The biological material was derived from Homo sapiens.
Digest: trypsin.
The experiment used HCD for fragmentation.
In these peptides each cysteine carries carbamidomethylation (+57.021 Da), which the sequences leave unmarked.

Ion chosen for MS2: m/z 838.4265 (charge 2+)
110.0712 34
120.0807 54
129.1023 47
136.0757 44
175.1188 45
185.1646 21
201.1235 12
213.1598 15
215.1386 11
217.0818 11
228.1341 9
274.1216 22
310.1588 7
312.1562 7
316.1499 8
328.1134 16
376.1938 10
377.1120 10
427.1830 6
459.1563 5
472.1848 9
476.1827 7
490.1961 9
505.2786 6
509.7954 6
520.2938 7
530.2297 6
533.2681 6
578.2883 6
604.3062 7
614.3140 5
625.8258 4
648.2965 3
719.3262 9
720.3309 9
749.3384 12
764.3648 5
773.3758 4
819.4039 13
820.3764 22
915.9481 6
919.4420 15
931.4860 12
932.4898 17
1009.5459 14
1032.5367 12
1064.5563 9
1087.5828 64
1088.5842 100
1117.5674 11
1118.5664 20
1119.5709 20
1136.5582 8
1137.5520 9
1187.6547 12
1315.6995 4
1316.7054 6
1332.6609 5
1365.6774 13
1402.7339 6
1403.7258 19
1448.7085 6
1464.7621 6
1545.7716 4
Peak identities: 175.12 (y1), 274.12 (b2), 472.18 (b4-H2O), 490.20 (b4), 520.29 (y4), 764.36 (y6), 773.38 (y13-NH3++), 1087.58 (y9), 1315.70 (y11), 1402.73 (y12)
Likeliest peptide: LCSEVPILEDTLMR (0.99)
Modified residues: only the fixed ones
Monoisotopic mass: 1674.8321 Da
Error: +3.8 ppm
Backbone bonds with an ion: 7 of 13
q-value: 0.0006
Source protein: Integrator complex subunit 1 (INTS1, Q8N201)
Precursor neutral mass: 1674.838 Da